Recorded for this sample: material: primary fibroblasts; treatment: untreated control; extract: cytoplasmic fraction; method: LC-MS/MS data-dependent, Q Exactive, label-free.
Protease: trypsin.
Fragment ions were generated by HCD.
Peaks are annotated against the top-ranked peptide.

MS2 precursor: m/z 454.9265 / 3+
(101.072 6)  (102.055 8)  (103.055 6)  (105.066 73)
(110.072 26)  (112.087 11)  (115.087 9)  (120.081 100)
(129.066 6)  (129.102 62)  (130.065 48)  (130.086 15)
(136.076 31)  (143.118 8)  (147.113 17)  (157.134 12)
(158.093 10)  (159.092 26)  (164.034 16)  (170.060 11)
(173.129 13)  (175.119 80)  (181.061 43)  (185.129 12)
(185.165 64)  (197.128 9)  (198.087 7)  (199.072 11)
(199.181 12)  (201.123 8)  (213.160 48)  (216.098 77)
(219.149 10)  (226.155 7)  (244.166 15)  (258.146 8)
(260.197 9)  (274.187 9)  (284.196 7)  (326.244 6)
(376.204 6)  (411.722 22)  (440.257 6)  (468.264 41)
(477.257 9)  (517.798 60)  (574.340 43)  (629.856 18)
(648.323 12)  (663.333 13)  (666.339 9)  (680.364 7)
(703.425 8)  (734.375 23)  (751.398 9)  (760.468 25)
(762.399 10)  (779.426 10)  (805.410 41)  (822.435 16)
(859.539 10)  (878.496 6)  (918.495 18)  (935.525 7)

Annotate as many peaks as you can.
- 175.119: y1 +R
- 680.364: y4 +WYR
- 751.398: y5 +A
- 376.204: y5++
- 822.435: y6 +A
- 411.722: y6++
- 935.525: y7 +I
- 468.264: y7++
- 517.798: y8++ +V
- 574.340: y9++ +I
- 216.098: b2 +SQ
- 158.093: y1-NH3
- 477.257: y3-NH3
- 663.333: y4-NH3
- 734.375: y5-NH3
- 805.410: y6-NH3
- 918.495: y7-NH3
- 629.856: y10-NH3++
- 198.087: b2-H2O
- 199.072: b2-NH3
- 157.134: internal IA-CO
- 185.129: internal IA
- 185.165: internal IV-CO
- 213.160: internal IV
- 284.196: internal VIA
- 326.244: internal IVI
- 101.072: immonium Q
- 112.087: immonium R-NH3
- 136.076: immonium Y
- 159.092: immonium W

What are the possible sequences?
SQIVIAAWYRR (99%)

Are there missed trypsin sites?
1 left uncut: after R10.

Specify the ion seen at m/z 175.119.
The identity of the m/z 175.119 peak is y1: the last residue (R), charge 1+.

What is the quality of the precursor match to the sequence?
Using the theoretical m/z of 454.9262, one obtains an error of +0.6 ppm.